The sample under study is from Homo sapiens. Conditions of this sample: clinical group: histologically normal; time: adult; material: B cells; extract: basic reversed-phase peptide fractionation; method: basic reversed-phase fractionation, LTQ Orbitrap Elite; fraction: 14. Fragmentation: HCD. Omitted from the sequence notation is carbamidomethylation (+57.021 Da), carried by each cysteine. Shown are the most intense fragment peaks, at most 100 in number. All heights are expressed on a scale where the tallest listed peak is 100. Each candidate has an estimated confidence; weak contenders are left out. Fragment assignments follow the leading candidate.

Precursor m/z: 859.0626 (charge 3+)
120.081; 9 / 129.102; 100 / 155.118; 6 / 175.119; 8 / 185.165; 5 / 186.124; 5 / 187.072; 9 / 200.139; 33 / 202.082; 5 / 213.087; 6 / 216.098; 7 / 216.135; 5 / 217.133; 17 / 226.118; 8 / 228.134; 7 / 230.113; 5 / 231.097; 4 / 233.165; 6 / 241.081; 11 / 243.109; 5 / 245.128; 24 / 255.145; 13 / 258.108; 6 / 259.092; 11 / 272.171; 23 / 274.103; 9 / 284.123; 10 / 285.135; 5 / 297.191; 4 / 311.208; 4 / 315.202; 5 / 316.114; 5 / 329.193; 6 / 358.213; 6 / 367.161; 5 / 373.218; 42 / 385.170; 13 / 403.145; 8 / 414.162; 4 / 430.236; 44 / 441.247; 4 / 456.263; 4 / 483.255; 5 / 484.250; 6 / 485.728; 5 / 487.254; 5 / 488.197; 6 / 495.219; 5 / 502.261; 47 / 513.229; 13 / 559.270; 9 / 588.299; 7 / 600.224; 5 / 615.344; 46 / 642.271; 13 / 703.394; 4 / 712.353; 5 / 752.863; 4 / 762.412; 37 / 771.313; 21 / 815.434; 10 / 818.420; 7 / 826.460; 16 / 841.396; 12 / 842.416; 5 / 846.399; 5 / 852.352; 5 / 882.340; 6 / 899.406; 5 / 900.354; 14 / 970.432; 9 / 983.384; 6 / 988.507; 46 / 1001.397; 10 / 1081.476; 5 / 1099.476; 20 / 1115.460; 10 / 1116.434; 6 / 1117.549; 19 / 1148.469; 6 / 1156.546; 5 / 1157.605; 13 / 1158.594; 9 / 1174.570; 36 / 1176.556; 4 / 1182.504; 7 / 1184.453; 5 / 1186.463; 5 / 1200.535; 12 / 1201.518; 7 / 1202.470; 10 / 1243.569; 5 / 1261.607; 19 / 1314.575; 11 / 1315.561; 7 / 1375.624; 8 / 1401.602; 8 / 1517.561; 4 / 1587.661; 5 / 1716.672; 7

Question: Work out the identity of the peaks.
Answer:
502.261,y4+
615.344,y5+
988.507,y8+
430.236,y7++
373.218,y3+
762.412,y6+
1174.570,y10+
200.139,b2+
245.128,PF internal
272.171,y2+
1261.607,y11+
1117.549,y9+
217.133,PF-CO internal
385.170,PGET internal
642.271,PGETQE internal
255.145,y2-NH3+
513.229,PGETQ internal
1200.535,b11+
841.396,b8+
1314.575,b12+
241.081,EE-H2O internal
259.092,EE internal
284.123,PGE internal
187.072,GE internal
120.081,immonium F
274.103,SGE internal
403.145,SGEE internal
1401.602,b13+
175.119,y1+
588.299,PFIET internal
216.098,TN internal
358.213,PFI internal
258.108,QE internal
484.250,y4-H2O+
488.197,ETQE internal
213.087,ET-H2O internal
316.114,GEE internal
230.113,TQ internal
712.353,b7+
487.254,EPFI internal
1243.569,y22-H2O++
202.082,NS internal
483.255,b5+
1587.661,b15+
485.728,b9++
1081.476,b10-H2O+
231.097,ET internal
297.191,b3+

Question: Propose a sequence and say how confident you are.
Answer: AKPGETQEEETNSGEEPFIETPR
Chance of being right: 98%

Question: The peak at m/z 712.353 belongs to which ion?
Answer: The m/z 712.353 peak is b7+, meaning the first 7 residues (AKPGETQ), charge 1+.

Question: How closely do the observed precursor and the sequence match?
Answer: theoretical_mz=859.0647; error=-2.4 ppm.

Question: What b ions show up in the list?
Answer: b2, b3, b5, b7, b8, b9, b11, b12, b13 and b15.